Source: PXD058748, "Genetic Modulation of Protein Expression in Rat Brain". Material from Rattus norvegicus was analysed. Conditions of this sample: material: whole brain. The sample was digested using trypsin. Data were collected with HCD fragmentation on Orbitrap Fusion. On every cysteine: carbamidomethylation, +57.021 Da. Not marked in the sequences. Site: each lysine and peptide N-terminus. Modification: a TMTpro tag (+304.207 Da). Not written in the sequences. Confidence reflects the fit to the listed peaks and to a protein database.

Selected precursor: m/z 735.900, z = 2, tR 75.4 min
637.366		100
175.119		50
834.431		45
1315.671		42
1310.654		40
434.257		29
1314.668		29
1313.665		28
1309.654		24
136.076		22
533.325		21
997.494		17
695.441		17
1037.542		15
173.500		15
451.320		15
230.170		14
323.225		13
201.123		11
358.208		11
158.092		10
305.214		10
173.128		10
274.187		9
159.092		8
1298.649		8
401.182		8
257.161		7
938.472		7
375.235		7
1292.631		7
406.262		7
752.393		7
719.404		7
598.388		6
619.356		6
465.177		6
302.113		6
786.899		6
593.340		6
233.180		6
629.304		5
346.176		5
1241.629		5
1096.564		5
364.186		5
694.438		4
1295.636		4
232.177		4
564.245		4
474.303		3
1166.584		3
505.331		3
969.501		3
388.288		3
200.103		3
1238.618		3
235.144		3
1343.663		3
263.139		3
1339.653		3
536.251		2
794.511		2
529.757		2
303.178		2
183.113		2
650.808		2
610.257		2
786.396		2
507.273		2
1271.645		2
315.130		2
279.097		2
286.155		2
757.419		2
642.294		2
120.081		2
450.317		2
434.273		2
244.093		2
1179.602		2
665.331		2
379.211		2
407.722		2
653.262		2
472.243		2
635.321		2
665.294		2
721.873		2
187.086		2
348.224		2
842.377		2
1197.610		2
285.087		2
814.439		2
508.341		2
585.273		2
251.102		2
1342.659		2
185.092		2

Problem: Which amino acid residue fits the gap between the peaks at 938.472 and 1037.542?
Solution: The peaks are 99.070 apart, matching valine (V) with residue mass 99.068.

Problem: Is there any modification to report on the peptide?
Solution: The answer is no.

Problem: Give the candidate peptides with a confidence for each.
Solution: EVWDYVTVR
How sure: 0.99

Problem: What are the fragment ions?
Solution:
175.119	y1
274.187	y2
375.235	y3
474.303	y4
637.366	y5
752.393	y6
938.472	y7
1037.542	y8
434.257	b1
533.325	b2
719.404	b3
834.431	b4
997.494	b5
1096.564	b6
1197.610	b7
158.092	y1-NH3
257.161	y2-NH3
358.208	y3-NH3
619.356	y5-H2O
1179.602	b7-H2O
406.262	a1
505.331	a2
969.501	a5
173.128	internal-VT-CO
183.113	internal-VT-H2O
201.123	internal-VT
235.144	internal-YV-CO
251.102	internal-DY-CO
263.139	internal-YV
279.097	internal-DY
286.155	internal-VW
302.113	internal-WD
346.176	internal-YVT-H2O
364.186	internal-YVT
401.182	internal-VWD
465.177	internal-WDY
564.245	internal-VWDY
136.076	immonium Y
159.092	immonium W
305.214	tag ion